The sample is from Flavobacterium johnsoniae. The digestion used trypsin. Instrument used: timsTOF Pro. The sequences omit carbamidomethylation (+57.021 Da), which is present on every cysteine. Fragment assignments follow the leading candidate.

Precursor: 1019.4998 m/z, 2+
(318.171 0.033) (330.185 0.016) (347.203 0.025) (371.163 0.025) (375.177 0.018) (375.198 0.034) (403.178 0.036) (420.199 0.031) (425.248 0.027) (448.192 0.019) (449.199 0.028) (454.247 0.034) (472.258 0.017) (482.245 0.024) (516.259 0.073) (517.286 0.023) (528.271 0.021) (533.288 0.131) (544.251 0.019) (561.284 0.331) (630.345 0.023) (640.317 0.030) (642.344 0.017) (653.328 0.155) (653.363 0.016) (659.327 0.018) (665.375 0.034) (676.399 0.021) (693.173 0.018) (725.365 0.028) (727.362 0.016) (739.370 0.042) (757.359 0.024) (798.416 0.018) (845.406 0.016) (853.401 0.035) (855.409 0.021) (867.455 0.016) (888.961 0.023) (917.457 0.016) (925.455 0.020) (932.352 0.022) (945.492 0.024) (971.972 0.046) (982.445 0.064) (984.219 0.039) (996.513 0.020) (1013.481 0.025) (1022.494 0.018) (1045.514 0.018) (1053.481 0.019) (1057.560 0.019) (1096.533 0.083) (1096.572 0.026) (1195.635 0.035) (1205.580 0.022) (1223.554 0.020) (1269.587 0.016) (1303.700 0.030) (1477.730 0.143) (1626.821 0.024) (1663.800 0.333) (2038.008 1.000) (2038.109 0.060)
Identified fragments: p 2038.008, y(14) 1663.800, b(5) 561.284, y(5) 653.328, y(13) 1477.730, a(5) 533.288, y(8) 982.445, y(13)^2 739.370, y(7) 853.401, b(4) 375.198, int(GIWP) 454.247, b(6)-H2O 640.317, y(15)^2 888.961, b(9)-H2O 925.455, y(16)^2 917.457
Potential peptides:
1) GFGIWPDAVLEEAPFDFK | 90%
Modifications: none | Formula: C99H136N20O27 | Monoisotopic mass: 2036.9884 Da | Intensity explained: 65% | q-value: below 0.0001